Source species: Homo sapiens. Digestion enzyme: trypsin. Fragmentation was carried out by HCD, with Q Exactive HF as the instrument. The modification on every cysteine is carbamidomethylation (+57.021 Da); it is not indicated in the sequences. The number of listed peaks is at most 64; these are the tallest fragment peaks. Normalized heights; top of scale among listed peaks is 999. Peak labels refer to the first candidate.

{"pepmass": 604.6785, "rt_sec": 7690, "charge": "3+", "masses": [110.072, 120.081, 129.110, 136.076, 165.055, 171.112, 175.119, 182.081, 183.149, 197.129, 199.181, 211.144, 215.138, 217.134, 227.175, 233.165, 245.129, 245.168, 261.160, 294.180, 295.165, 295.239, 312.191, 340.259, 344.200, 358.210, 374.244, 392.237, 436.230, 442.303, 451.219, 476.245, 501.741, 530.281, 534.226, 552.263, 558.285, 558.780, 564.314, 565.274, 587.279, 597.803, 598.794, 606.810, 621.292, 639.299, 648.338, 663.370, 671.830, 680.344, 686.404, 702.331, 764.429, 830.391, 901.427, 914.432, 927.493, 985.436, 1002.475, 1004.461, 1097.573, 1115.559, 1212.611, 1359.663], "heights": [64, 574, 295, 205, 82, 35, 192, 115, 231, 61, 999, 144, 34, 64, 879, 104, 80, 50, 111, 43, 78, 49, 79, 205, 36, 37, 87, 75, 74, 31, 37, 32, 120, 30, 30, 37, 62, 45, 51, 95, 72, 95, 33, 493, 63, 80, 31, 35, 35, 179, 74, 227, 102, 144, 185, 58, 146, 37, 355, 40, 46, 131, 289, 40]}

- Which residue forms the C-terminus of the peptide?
  It is arginine (R).

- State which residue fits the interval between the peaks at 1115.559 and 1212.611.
  The difference is 97.052, which corresponds to proline (P), residue mass 97.053.

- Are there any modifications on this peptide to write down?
  No, there is none to report.

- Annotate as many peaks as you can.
  * 175.119 = y1 +R
* 436.230 = y3 +NF
* 565.274 = y4 +E
* 702.331 = y5 +H
* 830.391 = y6 +Q
* 901.427 = y7 +A
* 451.219 = y7^2
* 1002.475 = y8 +T
* 501.741 = y8^2
* 1115.559 = y9 +L
* 558.285 = y9^2
* 1212.611 = y10 +P
* 606.810 = y10^2
* 680.344 = y11^2 +F
* 227.175 = b2 +LL
* 340.259 = b3 +L
* 597.803 = y10-H2O^2
* 671.830 = y11-NH3^2
* 199.181 = a2
* 183.149 = internal PL-CO
* 197.129 = internal LT-H2O
* 211.144 = internal PL
* 215.138 = internal LT
* 217.134 = internal FP-CO
* 233.165 = internal LF-CO
* 245.129 = internal FP
* 261.160 = internal LF
* 294.180 = internal PLT-H2O
* 312.191 = internal PLT
* 358.210 = internal LFP
* 374.244 = internal LLF
* 110.072 = imm(H)
* 120.081 = imm(F)

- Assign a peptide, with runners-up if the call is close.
  LLLLFPLTAQHENFR (99%)

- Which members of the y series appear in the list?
  y1, y3, y4, y5, y6, y7, y8, y9, y10 and y11.

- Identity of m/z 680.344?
  The peak at m/z 680.344 comes from y11^2, that is, the last 11 residues (FPLTAQHENFR), charge 2+.

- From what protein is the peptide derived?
  Ubiquitin carboxyl-terminal hydrolase isozyme L1 (UCHL1, P09936), residues 49 to 63.

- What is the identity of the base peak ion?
  What appears at m/z 199.181 is a2, namely the first 2 residues (LL), charge 1+, minus CO.